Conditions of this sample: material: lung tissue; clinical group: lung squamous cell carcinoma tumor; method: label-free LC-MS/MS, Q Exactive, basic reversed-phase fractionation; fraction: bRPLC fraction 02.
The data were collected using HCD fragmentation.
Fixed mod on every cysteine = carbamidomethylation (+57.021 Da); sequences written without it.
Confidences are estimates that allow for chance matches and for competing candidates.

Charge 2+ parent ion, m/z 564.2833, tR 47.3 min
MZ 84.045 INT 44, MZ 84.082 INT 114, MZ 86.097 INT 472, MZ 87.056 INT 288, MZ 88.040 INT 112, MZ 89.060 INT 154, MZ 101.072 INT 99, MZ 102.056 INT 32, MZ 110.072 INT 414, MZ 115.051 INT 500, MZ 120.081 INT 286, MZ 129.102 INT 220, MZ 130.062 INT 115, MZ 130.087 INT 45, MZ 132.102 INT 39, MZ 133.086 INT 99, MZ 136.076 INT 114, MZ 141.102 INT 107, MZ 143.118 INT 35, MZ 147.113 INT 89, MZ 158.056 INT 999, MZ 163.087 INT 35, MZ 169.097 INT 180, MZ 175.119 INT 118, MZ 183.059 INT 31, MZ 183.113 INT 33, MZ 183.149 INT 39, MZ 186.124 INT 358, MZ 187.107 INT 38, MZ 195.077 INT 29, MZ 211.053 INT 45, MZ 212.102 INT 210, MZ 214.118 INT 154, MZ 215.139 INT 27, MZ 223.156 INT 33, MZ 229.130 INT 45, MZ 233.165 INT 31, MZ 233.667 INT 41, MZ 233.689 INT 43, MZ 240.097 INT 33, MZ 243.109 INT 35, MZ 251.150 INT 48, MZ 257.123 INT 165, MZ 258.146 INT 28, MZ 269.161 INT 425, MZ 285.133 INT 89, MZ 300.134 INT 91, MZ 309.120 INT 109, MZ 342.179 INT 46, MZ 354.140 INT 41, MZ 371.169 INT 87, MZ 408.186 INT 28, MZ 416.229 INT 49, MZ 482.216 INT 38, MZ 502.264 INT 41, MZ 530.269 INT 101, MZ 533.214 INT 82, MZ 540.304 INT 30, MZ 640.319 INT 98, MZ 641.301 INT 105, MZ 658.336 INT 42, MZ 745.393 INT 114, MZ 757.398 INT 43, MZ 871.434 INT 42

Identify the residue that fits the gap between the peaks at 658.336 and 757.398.
A difference of 99.062 is observed; it matches valine (V), residue mass 99.068.

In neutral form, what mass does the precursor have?
1126.552 Da, calculated as (m/z − 1.00728) × 2.

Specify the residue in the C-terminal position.
L/I = leucine or isoleucine.

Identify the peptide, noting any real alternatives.
#1 [Carbamyl]-NVNVQNFHI: near certain, 99%

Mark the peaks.
84.045 [Imm-Q-NH3]; 86.097 [Imm-L/I]; 87.056 [Imm-N]; 101.072 [Imm-Q]; 110.072 [Imm-H]; 120.081 [Imm-F]; 130.062 [a1]; 132.102 [y1]; 158.056 [b1]; 186.124 [internal VN-CO]; 214.118 [internal VN]; 229.130 [a2]; 240.097 [b2-NH3]; 243.109 [internal QN]; 251.150 [y2-H2O]; 257.123 [b2]; 269.161 [y2]; 285.133 [internal FH]; 342.179 [internal NVQ]; 354.140 [b3-NH3]; 371.169 [b3]; 416.229 [y3]; 530.269 [y4]; 641.301 [y5-NH3]; 658.336 [y5]; 757.398 [y6]; 871.434 [y7]